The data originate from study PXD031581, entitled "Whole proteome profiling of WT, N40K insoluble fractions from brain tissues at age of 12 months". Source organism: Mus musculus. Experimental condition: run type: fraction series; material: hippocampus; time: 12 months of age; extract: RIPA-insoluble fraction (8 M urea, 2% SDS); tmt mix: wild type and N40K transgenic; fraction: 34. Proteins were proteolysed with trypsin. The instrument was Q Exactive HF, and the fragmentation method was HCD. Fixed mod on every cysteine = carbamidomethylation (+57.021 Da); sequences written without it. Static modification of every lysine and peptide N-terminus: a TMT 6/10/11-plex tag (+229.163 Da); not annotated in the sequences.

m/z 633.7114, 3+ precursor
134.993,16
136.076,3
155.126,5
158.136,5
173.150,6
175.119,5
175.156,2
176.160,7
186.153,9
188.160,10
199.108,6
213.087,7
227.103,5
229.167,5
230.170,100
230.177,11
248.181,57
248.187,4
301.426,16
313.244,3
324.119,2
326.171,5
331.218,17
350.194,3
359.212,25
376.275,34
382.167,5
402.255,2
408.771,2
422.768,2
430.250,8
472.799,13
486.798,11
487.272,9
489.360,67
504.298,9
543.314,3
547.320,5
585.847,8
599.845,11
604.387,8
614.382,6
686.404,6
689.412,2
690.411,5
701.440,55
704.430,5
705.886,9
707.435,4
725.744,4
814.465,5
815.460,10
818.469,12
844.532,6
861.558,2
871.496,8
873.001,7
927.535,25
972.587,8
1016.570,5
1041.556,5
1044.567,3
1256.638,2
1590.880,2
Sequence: EAGKQPEPDLK
Estimated probability: 99%
PTMs: only the fixed ones | Precursor mass error: +2.2 ppm | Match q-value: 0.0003 | Species: Mus musculus
Explained peaks:
y1: 376.275
y2: 489.360
y3: 604.387
y4: 701.440
y6: 927.535
b1: 359.212
b2: 430.250
b3: 487.272
b4: 844.532
b4²⁺: 422.768
b5: 972.587
b5²⁺: 486.798
b7²⁺: 599.845
b9²⁺: 705.886
a1: 331.218
a2: 402.255
internal-PE-CO: 199.108
internal-PD: 213.087
internal-PE: 227.103
internal-PDL: 326.171
internal-AGKQ: 614.382
whole tag: 230.170